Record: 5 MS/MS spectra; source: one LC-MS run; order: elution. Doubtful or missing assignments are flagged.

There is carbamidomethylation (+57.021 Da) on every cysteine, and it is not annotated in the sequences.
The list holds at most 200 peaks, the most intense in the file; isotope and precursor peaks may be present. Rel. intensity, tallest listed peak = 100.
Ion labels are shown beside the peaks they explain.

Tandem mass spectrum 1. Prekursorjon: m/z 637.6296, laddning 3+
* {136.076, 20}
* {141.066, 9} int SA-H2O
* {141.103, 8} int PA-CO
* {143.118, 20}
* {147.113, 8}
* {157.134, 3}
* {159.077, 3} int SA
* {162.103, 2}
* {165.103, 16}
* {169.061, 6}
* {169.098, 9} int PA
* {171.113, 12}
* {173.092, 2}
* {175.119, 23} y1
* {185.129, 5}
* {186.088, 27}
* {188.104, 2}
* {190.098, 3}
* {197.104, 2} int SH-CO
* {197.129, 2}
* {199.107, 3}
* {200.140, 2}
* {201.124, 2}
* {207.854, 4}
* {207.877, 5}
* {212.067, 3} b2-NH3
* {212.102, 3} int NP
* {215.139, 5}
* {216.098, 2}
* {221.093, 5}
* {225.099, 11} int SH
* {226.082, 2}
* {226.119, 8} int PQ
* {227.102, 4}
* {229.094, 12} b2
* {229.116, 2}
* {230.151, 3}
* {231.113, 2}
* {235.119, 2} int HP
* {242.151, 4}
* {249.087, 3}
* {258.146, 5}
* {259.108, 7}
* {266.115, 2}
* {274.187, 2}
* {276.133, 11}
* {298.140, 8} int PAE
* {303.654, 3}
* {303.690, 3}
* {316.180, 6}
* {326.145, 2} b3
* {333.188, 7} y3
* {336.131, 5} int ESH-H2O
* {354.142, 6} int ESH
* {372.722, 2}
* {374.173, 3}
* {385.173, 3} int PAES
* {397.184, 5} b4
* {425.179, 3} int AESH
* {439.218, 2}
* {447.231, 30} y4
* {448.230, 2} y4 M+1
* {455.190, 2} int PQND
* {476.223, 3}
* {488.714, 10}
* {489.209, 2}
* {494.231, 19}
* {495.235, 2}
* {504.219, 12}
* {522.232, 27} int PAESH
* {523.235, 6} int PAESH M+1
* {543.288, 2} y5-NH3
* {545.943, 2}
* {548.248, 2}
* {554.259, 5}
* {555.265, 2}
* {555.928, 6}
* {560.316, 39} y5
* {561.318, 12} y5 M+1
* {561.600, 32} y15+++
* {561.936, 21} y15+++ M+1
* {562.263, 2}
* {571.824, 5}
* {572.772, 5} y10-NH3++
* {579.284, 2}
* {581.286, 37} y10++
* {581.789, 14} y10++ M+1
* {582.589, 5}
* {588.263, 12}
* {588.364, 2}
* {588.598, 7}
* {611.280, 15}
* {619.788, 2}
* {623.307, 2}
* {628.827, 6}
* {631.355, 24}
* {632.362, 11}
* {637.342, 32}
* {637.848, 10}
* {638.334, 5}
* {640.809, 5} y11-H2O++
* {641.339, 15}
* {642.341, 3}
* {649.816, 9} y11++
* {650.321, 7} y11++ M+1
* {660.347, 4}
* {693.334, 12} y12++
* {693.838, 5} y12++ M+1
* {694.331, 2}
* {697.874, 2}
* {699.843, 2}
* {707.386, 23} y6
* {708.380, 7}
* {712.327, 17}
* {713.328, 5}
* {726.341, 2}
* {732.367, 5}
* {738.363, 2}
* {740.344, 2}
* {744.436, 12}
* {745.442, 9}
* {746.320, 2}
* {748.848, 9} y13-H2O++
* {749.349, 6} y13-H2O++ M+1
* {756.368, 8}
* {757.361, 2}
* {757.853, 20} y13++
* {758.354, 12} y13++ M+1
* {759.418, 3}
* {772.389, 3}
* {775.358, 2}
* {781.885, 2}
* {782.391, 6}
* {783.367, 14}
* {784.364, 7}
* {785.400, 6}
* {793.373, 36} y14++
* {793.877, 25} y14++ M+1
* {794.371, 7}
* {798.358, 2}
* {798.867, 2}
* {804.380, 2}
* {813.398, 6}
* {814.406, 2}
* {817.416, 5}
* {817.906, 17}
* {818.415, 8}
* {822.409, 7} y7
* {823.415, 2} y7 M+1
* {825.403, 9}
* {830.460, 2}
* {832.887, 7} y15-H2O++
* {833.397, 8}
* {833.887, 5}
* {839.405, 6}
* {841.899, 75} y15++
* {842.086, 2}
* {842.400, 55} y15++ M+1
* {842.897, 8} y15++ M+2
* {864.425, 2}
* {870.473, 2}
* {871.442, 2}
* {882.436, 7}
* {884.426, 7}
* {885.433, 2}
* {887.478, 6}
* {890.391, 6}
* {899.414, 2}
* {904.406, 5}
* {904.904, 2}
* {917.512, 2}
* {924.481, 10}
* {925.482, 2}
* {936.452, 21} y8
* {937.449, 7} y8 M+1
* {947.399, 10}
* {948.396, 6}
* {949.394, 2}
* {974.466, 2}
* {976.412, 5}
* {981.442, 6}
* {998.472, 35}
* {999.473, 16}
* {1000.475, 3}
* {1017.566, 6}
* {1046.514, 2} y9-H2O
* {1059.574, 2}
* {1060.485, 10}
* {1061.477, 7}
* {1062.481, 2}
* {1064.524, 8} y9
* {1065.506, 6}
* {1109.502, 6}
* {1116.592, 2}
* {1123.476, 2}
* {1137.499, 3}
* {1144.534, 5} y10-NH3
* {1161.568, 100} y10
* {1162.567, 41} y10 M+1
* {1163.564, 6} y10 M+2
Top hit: [Carbamyl]-ANPAESHPQNDFINSAR
Certainty: probable
Molecular formula: C79H119N27O29; Calculated mass: 1909.8667 Da; Error: +0.1 ppm; Intensity explained: 51%; Cleavages seen: 14 of 16

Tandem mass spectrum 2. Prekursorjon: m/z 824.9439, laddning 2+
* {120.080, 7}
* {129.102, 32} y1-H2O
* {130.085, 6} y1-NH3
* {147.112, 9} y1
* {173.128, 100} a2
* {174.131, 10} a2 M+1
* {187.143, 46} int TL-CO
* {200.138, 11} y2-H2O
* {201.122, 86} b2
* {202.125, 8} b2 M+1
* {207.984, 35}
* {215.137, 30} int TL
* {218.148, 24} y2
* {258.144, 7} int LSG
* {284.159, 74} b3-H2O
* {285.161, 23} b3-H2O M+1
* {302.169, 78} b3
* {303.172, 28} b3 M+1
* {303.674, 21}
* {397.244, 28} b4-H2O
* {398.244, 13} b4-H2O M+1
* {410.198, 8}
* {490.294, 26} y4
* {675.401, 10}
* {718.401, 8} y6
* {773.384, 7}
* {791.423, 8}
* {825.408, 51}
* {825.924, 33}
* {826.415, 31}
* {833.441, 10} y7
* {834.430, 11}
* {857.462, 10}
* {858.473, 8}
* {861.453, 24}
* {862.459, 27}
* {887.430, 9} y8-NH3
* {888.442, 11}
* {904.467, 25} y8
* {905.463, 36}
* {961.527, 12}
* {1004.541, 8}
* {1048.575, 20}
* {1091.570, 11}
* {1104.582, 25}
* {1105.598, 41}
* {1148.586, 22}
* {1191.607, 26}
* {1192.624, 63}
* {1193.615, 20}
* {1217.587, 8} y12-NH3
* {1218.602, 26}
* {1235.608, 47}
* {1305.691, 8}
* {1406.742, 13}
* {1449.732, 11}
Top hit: TVTLSGSVADLDTK[Carbamyl]AK
Certainty: probable
Molecular formula: C69H121N19O27; Calculated mass: 1647.8679 Da; Error: +3.2 ppm; Intensity explained: 50%; Cleavages seen: 8 of 15

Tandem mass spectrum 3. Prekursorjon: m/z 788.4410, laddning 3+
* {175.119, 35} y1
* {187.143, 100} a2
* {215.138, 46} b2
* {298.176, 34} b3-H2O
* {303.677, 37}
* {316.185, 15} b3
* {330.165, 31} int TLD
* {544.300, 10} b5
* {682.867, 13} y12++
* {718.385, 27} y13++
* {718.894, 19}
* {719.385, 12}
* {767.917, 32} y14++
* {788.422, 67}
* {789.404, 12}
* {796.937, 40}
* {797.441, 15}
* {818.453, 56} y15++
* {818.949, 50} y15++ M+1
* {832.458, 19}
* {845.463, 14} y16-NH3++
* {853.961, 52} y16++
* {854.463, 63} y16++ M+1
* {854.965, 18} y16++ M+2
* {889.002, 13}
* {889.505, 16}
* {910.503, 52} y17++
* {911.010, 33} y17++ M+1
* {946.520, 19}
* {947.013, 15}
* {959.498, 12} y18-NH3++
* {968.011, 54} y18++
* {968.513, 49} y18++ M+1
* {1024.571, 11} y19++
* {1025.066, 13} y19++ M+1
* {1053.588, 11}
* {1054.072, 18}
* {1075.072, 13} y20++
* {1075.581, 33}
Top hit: TLTLDLATVAPSLAGPK[Carbamyl]RPQDR
Certainty: unlikely

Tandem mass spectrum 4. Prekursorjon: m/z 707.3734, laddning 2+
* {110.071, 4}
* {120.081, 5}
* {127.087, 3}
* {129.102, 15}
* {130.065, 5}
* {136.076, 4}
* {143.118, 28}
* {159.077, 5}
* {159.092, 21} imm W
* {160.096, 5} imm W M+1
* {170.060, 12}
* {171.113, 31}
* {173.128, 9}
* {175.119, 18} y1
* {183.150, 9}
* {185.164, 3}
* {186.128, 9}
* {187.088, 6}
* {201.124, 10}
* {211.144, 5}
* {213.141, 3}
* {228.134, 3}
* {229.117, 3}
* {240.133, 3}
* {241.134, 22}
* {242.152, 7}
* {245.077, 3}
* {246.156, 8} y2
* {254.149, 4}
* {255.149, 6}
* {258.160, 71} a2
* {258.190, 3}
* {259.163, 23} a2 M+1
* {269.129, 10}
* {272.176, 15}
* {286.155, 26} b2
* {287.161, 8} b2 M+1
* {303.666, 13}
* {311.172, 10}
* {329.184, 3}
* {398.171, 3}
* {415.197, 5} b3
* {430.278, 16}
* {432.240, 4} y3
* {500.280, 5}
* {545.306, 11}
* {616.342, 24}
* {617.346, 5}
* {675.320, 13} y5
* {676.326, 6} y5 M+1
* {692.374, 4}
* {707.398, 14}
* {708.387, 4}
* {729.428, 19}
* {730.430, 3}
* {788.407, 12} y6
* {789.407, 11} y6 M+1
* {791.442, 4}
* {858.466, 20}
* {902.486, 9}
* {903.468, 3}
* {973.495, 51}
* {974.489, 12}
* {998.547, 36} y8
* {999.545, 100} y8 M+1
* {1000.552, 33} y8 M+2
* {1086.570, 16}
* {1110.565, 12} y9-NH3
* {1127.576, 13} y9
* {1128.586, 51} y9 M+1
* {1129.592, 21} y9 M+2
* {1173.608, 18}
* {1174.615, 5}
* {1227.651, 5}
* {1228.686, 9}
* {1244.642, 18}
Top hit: WVEPILNEWAR at M+1
Certainty: confident
Molecular formula: C67H97N17O17; Calculated mass: 1411.7248 Da; Intensity explained: 48%; Cleavages seen: 7 of 10

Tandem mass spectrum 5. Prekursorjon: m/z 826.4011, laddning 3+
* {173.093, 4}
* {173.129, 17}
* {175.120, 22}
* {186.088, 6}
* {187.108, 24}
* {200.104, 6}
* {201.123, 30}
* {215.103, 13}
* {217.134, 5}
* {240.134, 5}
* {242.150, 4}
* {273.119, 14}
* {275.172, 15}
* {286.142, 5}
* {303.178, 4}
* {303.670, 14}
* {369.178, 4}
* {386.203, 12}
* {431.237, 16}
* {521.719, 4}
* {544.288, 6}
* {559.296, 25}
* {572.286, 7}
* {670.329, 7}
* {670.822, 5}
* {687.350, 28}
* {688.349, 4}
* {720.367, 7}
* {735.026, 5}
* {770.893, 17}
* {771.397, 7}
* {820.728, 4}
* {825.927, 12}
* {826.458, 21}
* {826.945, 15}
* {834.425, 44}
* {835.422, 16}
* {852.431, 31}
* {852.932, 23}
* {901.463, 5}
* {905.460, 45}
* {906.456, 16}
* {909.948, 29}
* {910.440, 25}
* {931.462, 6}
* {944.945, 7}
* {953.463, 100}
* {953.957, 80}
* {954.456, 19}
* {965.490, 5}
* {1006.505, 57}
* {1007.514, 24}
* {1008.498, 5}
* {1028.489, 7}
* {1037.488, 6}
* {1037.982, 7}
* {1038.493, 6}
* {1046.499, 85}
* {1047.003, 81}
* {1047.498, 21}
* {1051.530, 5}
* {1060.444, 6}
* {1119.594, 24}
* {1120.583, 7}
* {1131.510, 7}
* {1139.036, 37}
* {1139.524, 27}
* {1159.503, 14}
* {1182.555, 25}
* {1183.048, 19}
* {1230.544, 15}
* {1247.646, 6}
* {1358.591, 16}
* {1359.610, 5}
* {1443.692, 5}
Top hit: not identified

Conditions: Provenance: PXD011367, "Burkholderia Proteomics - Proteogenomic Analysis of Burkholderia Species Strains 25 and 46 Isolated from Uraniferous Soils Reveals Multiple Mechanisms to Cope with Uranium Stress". The sample material stems from Burkholderia sp. H5.7(2011). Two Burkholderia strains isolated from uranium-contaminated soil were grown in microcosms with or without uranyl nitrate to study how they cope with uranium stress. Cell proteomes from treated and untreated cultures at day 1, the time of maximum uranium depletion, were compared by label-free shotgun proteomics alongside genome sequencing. Conditions of this sample: strain: SRS-46; genome: SAMN08567954; material: cells; treatment: uranyl nitrate; dose: 1000 µM uranium; time: 1 day; medium: 4 M medium with 0.04% yeast extract. The protease used was trypsin. Acquisition instrument: Q Exactive.